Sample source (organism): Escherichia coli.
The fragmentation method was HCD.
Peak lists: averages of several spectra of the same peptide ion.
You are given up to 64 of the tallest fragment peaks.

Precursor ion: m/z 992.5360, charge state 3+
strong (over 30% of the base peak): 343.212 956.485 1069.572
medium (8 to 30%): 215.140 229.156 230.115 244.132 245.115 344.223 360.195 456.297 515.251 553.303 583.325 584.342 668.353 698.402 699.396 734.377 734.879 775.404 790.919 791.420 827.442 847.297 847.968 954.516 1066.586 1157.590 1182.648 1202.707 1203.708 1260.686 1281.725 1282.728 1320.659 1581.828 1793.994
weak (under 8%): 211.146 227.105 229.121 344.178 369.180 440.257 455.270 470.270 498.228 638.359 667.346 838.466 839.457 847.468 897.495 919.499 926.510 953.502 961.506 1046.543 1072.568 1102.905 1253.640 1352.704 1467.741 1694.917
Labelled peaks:
- y3, 343.212
- y4, 456.297
- y5, 584.342
- y6, 698.402
- y7, 827.442
- y8, 956.485
- y9, 1069.572
- y10, 1182.648
- y11, 1281.725
- b14++, 734.879
- b15, 1581.828
- b15++, 791.420
- b16, 1694.917
- b16++, 847.968
- b17, 1793.994
- b17++, 897.495
- b23++, 1260.686
- y10-NH3++, 583.325
- b5-H2O, 498.228
- b13-H2O++, 668.353
- b16-NH3++, 839.457
- b20-NH3++, 1066.586
- IP internal, 211.146
- DL internal, 229.121
- y6 M+1, 699.396
- y11 M+1, 1282.728
Match: SLEN(+0.98)APDDVKLAVDLIVLLEENQIPAR, 0.90
Modified residues: deamidation on N4 | Calculated monoisotopic mass: 2974.5863 Da | Share of listed intensity explained: 57% | Order not shown by the fragments: S1-D14, P25-R27